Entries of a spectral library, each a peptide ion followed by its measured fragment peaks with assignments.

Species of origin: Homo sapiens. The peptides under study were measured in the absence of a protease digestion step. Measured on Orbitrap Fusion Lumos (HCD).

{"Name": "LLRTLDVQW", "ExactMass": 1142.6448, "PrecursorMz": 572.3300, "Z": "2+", "msms": [[110.071,170],[120.081,581],[129.102,635],[130.065,99],[132.102,288],[136.076,868],[152.056,97],[157.133,142],[159.076,81],[159.092,252,"imm(W)"],[159.112,74],[166.086,149],[173.092,73],[173.128,97],[178.213,110],[178.222,100],[183.149,83],[185.128,97],[185.164,95],[187.107,190],[187.143,91],[188.071,655],[197.128,116],[199.180,218,"a2"],[201.123,145],[205.097,321,"y1"],[215.139,153],[219.149,75],[227.175,115,"b2"],[228.134,115],[231.060,80],[242.150,96],[243.134,95],[245.076,76],[245.185,107],[249.090,74],[273.072,79],[277.085,150],[292.165,76],[295.165,91],[315.146,120,"y2-H2O"],[316.129,200,"y2-NH3"],[330.166,108,"int(TLD)"],[346.147,86],[356.219,86],[383.276,88,"b3"],[388.098,269],[392.259,96],[458.240,93],[465.242,83],[474.248,75],[539.794,100],[544.351,100],[554.293,76],[562.850,136],[563.273,86],[597.409,85,"b5"],[607.240,81],[712.435,999,"b6"],[735.411,134],[811.504,725,"b7"],[866.505,87],[911.569,211,"a8"],[939.562,908,"b8"]]}
Chance of being right: 0.99

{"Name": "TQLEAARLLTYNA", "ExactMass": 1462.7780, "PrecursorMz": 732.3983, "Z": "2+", "msms": [[119.082,269],[120.081,202],[127.087,110],[129.102,353],[136.076,521,"imm(Y)"],[152.057,123],[155.081,120],[171.076,139],[183.149,95],[185.165,120],[186.087,240,"y2-H2O"],[187.071,170,"y2-NH3"],[187.108,99],[195.076,258],[201.123,119],[204.098,305,"y2"],[212.103,111,"b2-H2O"],[213.087,110,"b2-NH3"],[213.160,141],[215.139,136,"int(LT)"],[226.119,131],[230.113,999,"b2"],[237.123,136,"int(TY-CO)"],[243.109,149],[265.119,107,"int(TY)"],[278.114,204,"int(YN)"],[314.146,99],[328.186,128],[337.199,128],[343.199,167,"b3"],[359.157,139],[367.160,112,"y3"],[405.223,126],[407.156,182],[472.241,179,"b4"],[502.231,115],[520.241,106],[540.313,134,"b10-H2O(2+)"],[574.291,94],[619.309,108],[770.415,140,"b7"],[802.377,128],[871.502,456],[883.503,217,"b8"],[903.505,105,"y8-H2O"],[921.523,222,"y8"],[922.514,152],[942.009,141],[942.504,194],[968.586,249,"a9"],[992.554,375,"y9"],[996.582,464,"b9"],[1033.538,134],[1079.618,191,"b10-H2O"],[1081.635,193],[1097.635,302,"b10"],[1104.575,111,"y10-NH3"],[1121.593,615,"y10"],[1145.628,111],[1146.619,161],[1217.657,192,"y11-NH3"],[1232.701,197,"a11"],[1234.679,974,"y11"],[1260.696,292,"b11"]]}
Chance of being right: 0.99

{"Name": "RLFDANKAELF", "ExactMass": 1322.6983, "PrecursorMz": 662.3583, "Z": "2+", "msms": [[120.081,129,"imm(F)"],[129.102,235],[136.076,101],[155.118,53],[166.086,221,"y1"],[173.092,57,"int(AE-CO)"],[178.217,62],[195.113,96],[197.129,70],[201.087,210,"int(AE)"],[215.139,156,"int(EL-CO)"],[226.119,139],[243.134,159,"int(EL)"],[270.193,58,"b2"],[279.170,277,"y2"],[314.172,82,"int(AEL)"],[414.231,59,"b7-H2O(2+)"],[414.723,134,"b7-NH3(2+)"],[417.262,111,"b3"],[423.236,106,"b7(2+)"],[441.235,90],[442.268,70,"int(KAEL)"],[444.757,68],[449.749,550,"b8-H2O(2+)"],[456.240,104],[458.753,450,"b8(2+)"],[478.752,237],[479.779,74],[492.785,74],[500.767,71],[509.277,205],[514.267,111],[514.763,133,"b9-NH3(2+)"],[515.298,94],[523.276,999,"b9(2+)"],[532.288,675,"b4"],[535.295,65],[535.793,86],[557.308,122],[565.820,788],[571.306,186,"b10-NH3(2+)"],[579.818,595,"b10(2+)"],[588.821,128],[603.326,260,"b5"],[607.346,51,"y5"],[620.349,51],[625.408,138],[626.410,139],[639.357,61],[653.354,112,"p-H2O(2+)"],[653.842,129,"p-NH3(2+)"],[700.344,49,"b6-NH3"],[717.368,674,"b6"],[734.395,754],[792.428,89,"y7"],[828.433,65,"b7-NH3"],[845.464,555,"b7"],[888.506,117,"a8"],[898.493,73,"b8-H2O"],[916.503,352,"b8"],[967.470,66],[1017.546,82,"a9"],[1028.513,63,"b9-NH3"],[1045.543,396,"b9"]]}
Chance of being right: 0.99

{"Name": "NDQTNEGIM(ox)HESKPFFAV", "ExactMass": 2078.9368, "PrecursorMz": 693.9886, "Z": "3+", "msms": [[118.086,217,"y1"],[120.081,581,"imm(F)"],[129.102,440],[136.076,216],[166.086,208],[173.128,138],[184.072,463],[185.056,264],[187.108,146],[187.144,156],[189.123,290,"y2"],[202.082,659,"a2"],[212.066,154,"b2-H2O"],[213.051,161,"b2-NH3"],[215.139,162],[216.098,275,"int(TN)"],[217.134,380,"int(PF-CO)"],[219.113,247,"int(FA)"],[230.077,999,"b2"],[244.093,266,"int(DQ)"],[245.129,515,"int(PF)"],[251.151,204],[279.137,223],[324.083,165],[327.130,144],[341.109,170,"b3-NH3"],[344.165,147],[358.136,208,"b3"],[359.120,263],[392.196,296,"int(PFF)"],[463.234,352,"int(PFFA)"],[475.258,965],[580.314,591,"y5"],[604.794,188,"y10(2+)"],[676.856,160],[689.845,515,"y12(2+)"],[708.411,163,"y6"],[722.367,147,"y13-CH4SO(2+)"],[745.861,173,"y13-NH3(2+)"],[754.366,363,"y13(2+)"],[771.373,195],[779.393,257,"y14-CH4SO(2+)"],[795.447,270,"y7"],[803.377,157],[811.386,582,"y14(2+)"],[829.915,369,"y15-CH4SO(2+)"],[853.408,168,"y15-NH3(2+)"],[861.911,806,"y15(2+)"],[862.413,965,"y15(2+) 13C"],[885.430,169],[894.443,143],[916.933,156,"y16-H2O(2+)"],[917.429,501,"y16-NH3(2+)"],[924.489,230,"y8"],[926.427,275],[952.488,158],[975.447,159],[988.445,182],[989.448,292],[1061.544,447,"y9"],[1143.506,151],[1144.577,172,"y10-CH4SO"],[1190.570,167,"y10-H2O"],[1208.581,264,"y10"]]}
Chance of being right: 0.99

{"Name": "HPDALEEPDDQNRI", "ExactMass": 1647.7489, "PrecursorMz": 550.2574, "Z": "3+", "msms": [[110.071,57,"imm(H)"],[120.081,66],[127.087,63],[129.102,199],[130.050,46],[136.076,47],[159.076,41,"int(DA-CO)"],[166.086,71],[185.092,68,"int(PD-CO)"],[187.071,46,"int(DA)"],[209.092,55],[213.087,192,"int(PD)"],[234.135,51],[235.119,234,"b2"],[241.082,89,"int(EE-H2O)"],[259.092,51,"int(EE)"],[284.124,65,"int(PDA)"],[328.114,94,"int(PDD)"],[332.135,142,"b3-H2O"],[363.662,50],[369.213,43],[372.667,132],[397.207,61,"int(PDAL)"],[402.246,144,"y3"],[420.204,68,"y7-H2O(2+)"],[420.696,69,"y7-NH3(2+)"],[421.183,271,"b4"],[429.209,999,"y7(2+)"],[438.950,52],[493.976,251],[495.972,91],[506.272,113,"a5"],[513.278,77,"y4-NH3"],[516.256,124,"b5-H2O"],[526.253,49,"int(PDALE)"],[530.304,249,"y4"],[534.267,433,"b5"],[589.823,80],[627.888,48],[628.302,45,"y5-NH3"],[635.312,51,"a6"],[645.339,436],[655.290,59,"int(PDALEE)"],[657.922,102],[663.310,583,"b6"],[679.726,47],[682.856,131],[723.392,45],[740.462,179],[743.457,41],[744.329,80],[746.346,62],[747.397,226],[760.358,539,"y6"],[764.355,115,"a7"],[770.342,51],[774.341,242,"b7-H2O"],[792.352,554,"b7"],[839.399,64,"y7-H2O"],[840.388,70,"y7-NH3"],[857.411,999,"y7"],[968.438,63,"y8-H2O"],[986.448,61,"y8"],[1079.479,44]]}
Chance of being right: 0.99

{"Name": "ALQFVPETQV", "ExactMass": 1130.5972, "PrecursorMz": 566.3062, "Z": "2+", "msms": [[118.086,92,"y1"],[120.081,277,"imm(F)"],[129.066,59],[129.102,138],[132.102,61],[136.076,70],[157.133,244,"a2"],[166.053,50],[166.086,305],[173.128,47],[185.128,175,"b2"],[215.138,60],[227.102,170],[228.134,128,"y2-H2O"],[229.118,119,"y2-NH3"],[229.154,172],[230.113,197],[237.123,60],[241.082,52],[242.150,85],[246.145,74,"y2"],[248.139,48],[276.134,104],[310.139,129,"int(PET-H2O)"],[313.187,515,"b3"],[318.181,70],[326.171,105,"int(VPE)"],[328.150,136,"int(PET)"],[330.164,69,"y3-NH3"],[347.192,147,"y3"],[354.165,299],[358.176,72],[375.203,99,"int(QFV)"],[425.202,57],[429.212,81],[432.261,71,"a4"],[438.197,83],[446.239,85],[456.208,204,"int(PETQ)"],[460.255,310,"b4"],[469.285,54],[514.300,68],[522.766,82],[531.329,124,"a5"],[538.250,90],[542.299,62,"b5-NH3"],[548.416,97],[555.277,168,"y5-H2O"],[556.261,67,"y5-NH3"],[559.324,218,"b5"],[563.330,92],[573.288,755,"y5"],[613.342,47],[650.362,137],[672.357,59,"y6"],[707.383,999],[725.358,154],[778.420,439],[838.441,59],[887.407,82],[895.462,135],[903.490,54],[938.504,114],[966.500,233]]}
Chance of being right: 0.99